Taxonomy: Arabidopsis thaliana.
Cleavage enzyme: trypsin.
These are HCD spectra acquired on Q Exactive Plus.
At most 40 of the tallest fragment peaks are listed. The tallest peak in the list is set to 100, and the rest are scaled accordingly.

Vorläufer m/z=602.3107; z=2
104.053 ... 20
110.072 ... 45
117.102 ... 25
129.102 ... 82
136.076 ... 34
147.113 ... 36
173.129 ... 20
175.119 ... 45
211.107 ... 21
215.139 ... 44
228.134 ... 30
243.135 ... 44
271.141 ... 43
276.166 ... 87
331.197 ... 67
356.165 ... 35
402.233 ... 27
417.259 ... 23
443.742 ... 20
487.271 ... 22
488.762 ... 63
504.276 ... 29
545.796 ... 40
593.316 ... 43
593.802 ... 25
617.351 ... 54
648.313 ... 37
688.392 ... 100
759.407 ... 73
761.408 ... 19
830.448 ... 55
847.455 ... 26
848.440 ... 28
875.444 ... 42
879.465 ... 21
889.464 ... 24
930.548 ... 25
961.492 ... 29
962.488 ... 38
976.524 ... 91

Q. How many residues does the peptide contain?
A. Residues: 10.

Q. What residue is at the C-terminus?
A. R (arginine).

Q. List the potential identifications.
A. ELMAAAAEK[+114.0429]R - near certain, 99%

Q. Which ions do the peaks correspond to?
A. 104.053 [imm. M], 175.119 [y1+], 215.139 [a2+], 243.135 [b2+], 356.165 [b3-H2O+], 417.259 [y2+], 593.802 [p-NH3++], 759.407 [y6+], 830.448 [y7+], 961.492 [y8+]